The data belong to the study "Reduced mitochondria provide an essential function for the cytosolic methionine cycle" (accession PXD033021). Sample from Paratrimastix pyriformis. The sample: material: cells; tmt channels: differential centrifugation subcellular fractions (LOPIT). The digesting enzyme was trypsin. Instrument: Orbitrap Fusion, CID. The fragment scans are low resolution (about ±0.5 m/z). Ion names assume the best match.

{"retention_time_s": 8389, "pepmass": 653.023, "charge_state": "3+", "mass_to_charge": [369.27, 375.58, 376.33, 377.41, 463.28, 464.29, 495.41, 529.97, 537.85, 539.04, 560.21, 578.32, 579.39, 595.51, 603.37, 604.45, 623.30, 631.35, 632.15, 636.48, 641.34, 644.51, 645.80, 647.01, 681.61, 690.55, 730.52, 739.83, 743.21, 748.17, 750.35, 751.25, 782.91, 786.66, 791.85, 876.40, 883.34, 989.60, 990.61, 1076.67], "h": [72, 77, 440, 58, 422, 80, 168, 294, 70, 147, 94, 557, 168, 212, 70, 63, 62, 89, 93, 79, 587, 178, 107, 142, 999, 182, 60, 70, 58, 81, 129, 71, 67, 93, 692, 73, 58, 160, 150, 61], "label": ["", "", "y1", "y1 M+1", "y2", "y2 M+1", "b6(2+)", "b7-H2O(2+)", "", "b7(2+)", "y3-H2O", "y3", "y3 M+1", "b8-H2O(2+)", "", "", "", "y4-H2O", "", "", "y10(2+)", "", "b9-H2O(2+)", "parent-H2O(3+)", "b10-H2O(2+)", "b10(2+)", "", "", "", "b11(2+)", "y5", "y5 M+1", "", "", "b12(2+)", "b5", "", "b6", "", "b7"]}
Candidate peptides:
  [+229.1629]-PYWSIISMTADSK[+229.1629]: 0.99
PTMs: a TMT 6/10/11-plex tag on the N-terminus and a TMT 6/10/11-plex tag on K13
Molecular formula: C84[13C]8H143N17[15N]2O25S
Calculated mass: 1956.0432 Da
Share of listed intensity explained: 82%
Cleavages seen: 8 of 12
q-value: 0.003
Species: Paratrimastix pyriformis
Measured neutral mass: 1956.047 Da
Residues whose order the peaks leave open: P1-W3, S4-I5, T9-A10